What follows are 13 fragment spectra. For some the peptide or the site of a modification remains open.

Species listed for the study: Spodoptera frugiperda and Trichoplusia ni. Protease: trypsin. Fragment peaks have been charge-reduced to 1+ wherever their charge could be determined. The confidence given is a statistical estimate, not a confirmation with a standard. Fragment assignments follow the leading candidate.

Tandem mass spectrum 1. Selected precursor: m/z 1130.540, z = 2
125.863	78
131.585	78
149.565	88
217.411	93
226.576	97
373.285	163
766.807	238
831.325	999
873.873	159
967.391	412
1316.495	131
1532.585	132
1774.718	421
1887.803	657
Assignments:
373.29	y3
766.81	b13++
831.33	b14++
967.39	b8
1316.50	b11
1532.59	b13
1774.72	b15
1887.80	b16
Suggested sequence: HRDEDQADYGETDEILIIK
Conf.: fairly high, 90%
Calculated monoisotopic mass: 2259.0655 Da
Matched intensity: 84%
Bond coverage: 6 of 18
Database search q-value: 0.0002

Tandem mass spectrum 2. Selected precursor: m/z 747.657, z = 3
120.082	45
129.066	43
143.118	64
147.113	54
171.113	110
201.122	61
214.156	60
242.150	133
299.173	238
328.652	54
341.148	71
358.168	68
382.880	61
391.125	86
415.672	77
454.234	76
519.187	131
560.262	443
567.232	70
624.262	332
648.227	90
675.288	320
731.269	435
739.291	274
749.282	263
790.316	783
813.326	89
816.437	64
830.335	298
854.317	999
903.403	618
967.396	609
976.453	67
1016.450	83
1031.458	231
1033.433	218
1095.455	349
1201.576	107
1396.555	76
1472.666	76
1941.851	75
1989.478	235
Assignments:
143.12	int. GL-CO
171.11	int. GL
201.12	int. TV
214.16	int. LQ-CO
242.15	int. LQ
299.17	int. QGL
391.13	b3
519.19	b4
560.26	y6-CH4SO
567.23	y5
624.26	y6
648.23	b5
675.29	y7-CH4SO
731.27	b6-H2O
739.29	y7
749.28	b6
790.32	y8-CH4SO
830.34	b7-H2O
854.32	y8
903.40	y9-CH4SO
967.40	y9
1031.46	y10-CH4SO
1033.43	b9
1095.46	y10
Suggested sequence: DM[Oxidation]QQETVQGLQIDDGGGM[Oxidation]MR
Conf.: low, 55%
Competing matches: DM[Oxidation]QQETVQGLQIDDGGGMM[Oxidation]R (low, 45%)

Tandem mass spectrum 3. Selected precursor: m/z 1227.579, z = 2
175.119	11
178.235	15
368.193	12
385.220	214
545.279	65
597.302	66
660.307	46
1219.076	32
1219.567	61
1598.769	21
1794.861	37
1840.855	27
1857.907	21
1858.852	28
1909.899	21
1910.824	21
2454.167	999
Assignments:
175.12	y1
368.19	b3-NH3
385.22	b3
545.28	y4
597.30	b5
660.31	y5
1219.08	precursor-NH3++
1598.77	y14
1794.86	b16
1840.86	y16-NH3
1909.90	b17
2454.17	precursor
Suggested sequence: RLDPDQMPSPIQVMADDQQNR
Conf.: fairly high, 90%
Calculated monoisotopic mass: 2453.1427 Da
Matched intensity: 91%
Bond coverage: 6 of 20
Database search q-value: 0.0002

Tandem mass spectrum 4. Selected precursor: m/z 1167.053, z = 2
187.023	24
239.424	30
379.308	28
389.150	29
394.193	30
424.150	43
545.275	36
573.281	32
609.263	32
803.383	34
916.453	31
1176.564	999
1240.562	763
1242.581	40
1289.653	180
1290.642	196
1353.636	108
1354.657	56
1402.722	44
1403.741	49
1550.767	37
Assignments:
389.15	int. MQE
545.28	a5
573.28	b5
609.26	y5
916.45	b8-CH4SO
1176.56	y12-CH4SO
1240.56	y12
1289.65	y13-CH4SO
1353.64	y13
Suggested sequence: LAMQEFM[Oxidation]ILPTGAASFSEAM[Oxidation]R
Conf.: low, 55%
Competing matches: LAM[Oxidation]QEFMILPTGAASFSEAM[Oxidation]R (very low, 5%)

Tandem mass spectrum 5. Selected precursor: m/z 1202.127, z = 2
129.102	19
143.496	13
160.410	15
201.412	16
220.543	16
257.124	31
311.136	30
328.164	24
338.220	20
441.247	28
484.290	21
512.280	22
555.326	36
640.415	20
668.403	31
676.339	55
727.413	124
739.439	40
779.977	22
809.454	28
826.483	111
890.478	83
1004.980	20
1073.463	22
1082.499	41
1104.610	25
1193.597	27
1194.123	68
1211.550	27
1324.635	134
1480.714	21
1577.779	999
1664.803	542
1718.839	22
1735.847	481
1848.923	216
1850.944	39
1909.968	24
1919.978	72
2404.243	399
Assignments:
257.12	int. QQ
328.16	int. QQA
338.22	b3-H2O
441.25	int. QQAL
484.29	b4
555.33	b5
640.42	a6
668.40	b6
676.34	y8
739.44	b7
809.45	b8-NH3
826.48	b8
1082.50	y11
1193.60	precursor-NH3++
1211.55	y12
1324.64	y13
1480.71	y15
1577.78	y16
1664.80	y17
1718.84	y18-NH3
1735.85	y18
1848.92	y19
1919.98	y20
Suggested sequence: KVQQALASPGVLEQFMGGGAATSR
Conf.: fairly high, 90%
Calculated monoisotopic mass: 2402.2376 Da
Matched intensity: 76%
Bond coverage: 10 of 23
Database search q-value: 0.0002

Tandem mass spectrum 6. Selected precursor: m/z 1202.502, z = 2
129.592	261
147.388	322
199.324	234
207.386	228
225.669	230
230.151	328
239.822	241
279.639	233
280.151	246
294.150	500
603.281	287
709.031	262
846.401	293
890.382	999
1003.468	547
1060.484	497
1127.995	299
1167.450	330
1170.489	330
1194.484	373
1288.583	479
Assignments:
230.15	y2-CH4SO
294.15	y2
603.28	y6-CH4SO
890.38	b8
1003.47	b9
1060.48	b10
1167.45	y11-CH4SO
1288.58	b12
Suggested sequence: [Gln->pyro-Glu]-QVAENNHNLGIDC[Carbamidomethyl]MGTGSNDM[Oxidation]K
Conf.: low, 60%

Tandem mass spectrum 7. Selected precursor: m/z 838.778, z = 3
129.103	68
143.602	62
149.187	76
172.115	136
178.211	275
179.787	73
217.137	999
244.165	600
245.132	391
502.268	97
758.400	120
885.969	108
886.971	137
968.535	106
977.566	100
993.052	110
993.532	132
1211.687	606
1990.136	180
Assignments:
129.10	y1-H2O
217.14	a2
244.17	y2
245.13	b2
885.97	y16++
977.57	y8
1211.69	y10
Suggested sequence: MLEGVTISQGGVMPHIEHQLLPK
Conf.: fairly high, 90%
Calculated monoisotopic mass: 2513.3134 Da
Matched intensity: 66%
Bond coverage: 5 of 22
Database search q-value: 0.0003

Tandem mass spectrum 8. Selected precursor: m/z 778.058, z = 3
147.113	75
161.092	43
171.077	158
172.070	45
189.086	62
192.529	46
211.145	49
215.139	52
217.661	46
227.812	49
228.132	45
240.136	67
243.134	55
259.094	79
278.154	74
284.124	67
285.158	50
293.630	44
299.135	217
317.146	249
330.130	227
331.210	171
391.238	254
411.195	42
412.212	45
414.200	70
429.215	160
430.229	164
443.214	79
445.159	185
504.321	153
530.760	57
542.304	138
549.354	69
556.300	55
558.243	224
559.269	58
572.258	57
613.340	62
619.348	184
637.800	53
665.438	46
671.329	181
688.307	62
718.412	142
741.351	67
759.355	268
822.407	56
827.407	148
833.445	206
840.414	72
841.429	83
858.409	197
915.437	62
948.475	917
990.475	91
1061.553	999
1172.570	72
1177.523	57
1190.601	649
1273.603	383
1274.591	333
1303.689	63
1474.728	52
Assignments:
147.11	y1
161.09	a2
171.08	b2-H2O
172.07	int. GN
189.09	b2
215.14	int. IE-CO
228.13	int. NL
243.13	int. IE
259.09	int. EE
278.15	y2
285.16	int. GNL
299.14	b3-H2O
317.15	b3
330.13	int. EEA
391.24	y3
412.21	b4-H2O
414.20	int. GNLE
430.23	b4
443.21	int. IEEA
445.16	int. DDVD
504.32	y4
559.27	b5
619.35	y5
688.31	b6
718.41	y6
741.35	b7-H2O
759.36	b7
833.45	y7
840.41	b8-H2O
858.41	b8
915.44	b9
948.48	y8
1061.55	y9
1172.57	y10-H2O
1190.60	y10
1303.69	y11
1474.73	y13
Suggested sequence: STQIEEAVGNLELDDVDILMK
Conf.: high, 99%
Calculated monoisotopic mass: 2331.1516 Da
Matched intensity: 69%
Bond coverage: 19 of 20
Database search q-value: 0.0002

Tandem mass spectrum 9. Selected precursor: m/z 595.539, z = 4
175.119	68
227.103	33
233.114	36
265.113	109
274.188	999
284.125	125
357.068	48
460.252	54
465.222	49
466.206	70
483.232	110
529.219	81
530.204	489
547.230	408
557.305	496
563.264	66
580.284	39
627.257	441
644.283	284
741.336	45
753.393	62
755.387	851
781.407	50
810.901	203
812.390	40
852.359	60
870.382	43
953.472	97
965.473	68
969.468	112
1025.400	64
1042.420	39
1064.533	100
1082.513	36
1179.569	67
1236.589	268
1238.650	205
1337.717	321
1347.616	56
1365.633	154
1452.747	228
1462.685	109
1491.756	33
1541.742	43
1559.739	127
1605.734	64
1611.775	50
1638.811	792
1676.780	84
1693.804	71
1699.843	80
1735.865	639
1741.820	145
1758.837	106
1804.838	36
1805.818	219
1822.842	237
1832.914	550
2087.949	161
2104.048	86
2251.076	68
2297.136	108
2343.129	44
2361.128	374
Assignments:
175.12	y1
227.10	int. PE
265.11	b4-H2O++
274.19	y2
284.13	int. PEG
460.25	y4
483.23	b4-CH4SO
529.22	b4-H2O
530.20	b4-NH3
547.23	b4
557.31	y5
580.28	b5-CH4SO
627.26	b5-NH3
644.28	b5
741.34	b6
755.39	y14++
810.90	y15-H2O++
870.38	b7
965.47	y18-H2O++
969.47	y9
1025.40	b9-NH3
1042.42	b9
1238.65	y11
1337.72	y12
1452.75	y13
1491.76	y14-H2O
1605.73	b14-NH3
1638.81	y15
1676.78	b15-NH3
1693.80	b15
1735.87	y16
1758.84	b16-CH4SO
1804.84	b16-H2O
1805.82	b16-NH3
1822.84	b16
1832.91	y17
2087.95	b19-H2O
2104.05	y19
2251.08	y20
Suggested sequence: QM[Oxidation]RDPPEGDVIRPDAEPADVR
Conf.: high, 99%
Calculated monoisotopic mass: 2378.1285 Da
Matched intensity: 79%
Bond coverage: 15 of 20
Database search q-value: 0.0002

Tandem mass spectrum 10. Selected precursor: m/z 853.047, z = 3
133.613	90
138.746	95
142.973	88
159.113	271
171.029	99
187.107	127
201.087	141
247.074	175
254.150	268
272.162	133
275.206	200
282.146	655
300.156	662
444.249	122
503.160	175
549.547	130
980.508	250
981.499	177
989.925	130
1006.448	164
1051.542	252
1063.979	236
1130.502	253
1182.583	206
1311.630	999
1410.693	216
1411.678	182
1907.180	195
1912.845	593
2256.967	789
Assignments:
187.11	y3-NH3++
201.09	b2
247.07	int. MD
272.16	a3
275.21	y2
282.15	b3-H2O
300.16	b3
503.16	int. DEEE
980.51	y10
1006.45	y19++
1051.54	y11
1063.98	y20++
1182.58	y12
1311.63	y13
1410.69	y14
1912.85	y18
Suggested sequence: [Acetyl]-ASVMDVDEEEVEMASSSSGKGDKK
Conf.: fairly high, 90%
Calculated monoisotopic mass: 2556.1207 Da
Matched intensity: 64%
Bond coverage: 11 of 23
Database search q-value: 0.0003

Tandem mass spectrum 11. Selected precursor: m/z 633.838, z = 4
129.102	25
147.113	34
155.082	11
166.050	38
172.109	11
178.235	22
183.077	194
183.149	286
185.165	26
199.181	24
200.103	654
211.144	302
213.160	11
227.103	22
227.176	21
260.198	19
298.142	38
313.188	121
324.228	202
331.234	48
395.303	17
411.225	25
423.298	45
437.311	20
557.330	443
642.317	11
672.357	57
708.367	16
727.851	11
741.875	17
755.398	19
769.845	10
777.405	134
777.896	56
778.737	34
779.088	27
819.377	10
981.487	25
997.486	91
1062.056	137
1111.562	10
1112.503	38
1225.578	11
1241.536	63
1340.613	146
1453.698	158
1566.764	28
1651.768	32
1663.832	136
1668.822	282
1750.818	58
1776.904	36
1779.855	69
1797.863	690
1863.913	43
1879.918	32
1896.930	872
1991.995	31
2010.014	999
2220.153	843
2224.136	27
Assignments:
129.10	y1-H2O
147.11	y1
172.11	a2
183.08	b2-NH3
183.15	int. LP-CO
185.17	int. LV-CO
199.18	int. LL-CO
200.10	b2
211.14	int. LP
213.16	int. LV
227.10	int. PE
227.18	int. LL
260.20	y2
298.14	int. PEA
313.19	b3
324.23	int. LPL
331.23	y3
411.23	int. PEAL
423.30	int. PLLV
437.31	int. LPLL
557.33	y5
672.36	y6
708.37	y19+++
741.88	y13++
777.41	y14++
1062.06	y19++
1668.82	y15
1779.86	y16-H2O
1797.86	y16
1879.92	y17-NH3
1896.93	y17
1992.00	y18-H2O
2010.01	y18
2220.15	y20
Suggested sequence: AQLPLLVEDAARPEKNDDPEALK
Conf.: high, 99%
Calculated monoisotopic mass: 2531.3231 Da
Matched intensity: 85%
Bond coverage: 14 of 22
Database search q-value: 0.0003

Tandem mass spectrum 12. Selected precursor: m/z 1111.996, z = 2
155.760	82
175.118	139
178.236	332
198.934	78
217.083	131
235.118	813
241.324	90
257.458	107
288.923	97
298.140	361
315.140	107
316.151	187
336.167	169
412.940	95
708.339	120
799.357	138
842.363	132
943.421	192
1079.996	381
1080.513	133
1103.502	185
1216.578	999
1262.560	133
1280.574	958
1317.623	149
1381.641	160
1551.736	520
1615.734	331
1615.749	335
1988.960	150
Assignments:
175.12	y1
217.08	b2
235.12	int. PH
298.14	b3-H2O
316.15	b3
336.17	int. PHT
708.34	y6
799.36	y15-H2O++
842.36	b7
943.42	b8
1080.00	precursor-CH4SO++
1103.50	precursor-NH3++
1216.58	y12-CH4SO
1262.56	y12-H2O
1280.57	y12
1381.64	y13
1551.74	y15-CH4SO
1615.73	y15
Suggested sequence: DTVYEPHTPSSVSDLSAM[Oxidation]DR
Conf.: fairly high, 90%
Calculated monoisotopic mass: 2221.9797 Da
Matched intensity: 78%
Bond coverage: 7 of 19
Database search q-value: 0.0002

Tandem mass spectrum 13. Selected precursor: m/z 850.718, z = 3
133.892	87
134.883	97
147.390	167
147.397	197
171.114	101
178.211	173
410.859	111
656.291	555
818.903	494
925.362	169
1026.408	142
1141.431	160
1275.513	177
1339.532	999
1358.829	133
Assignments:
656.29	int. PVNTED
925.36	y8
1026.41	y9
1141.43	y10
1339.53	y12
Suggested sequence: ESLPVNTEDIIPTDTSDANM[Oxidation]DEK
Conf.: low, 60%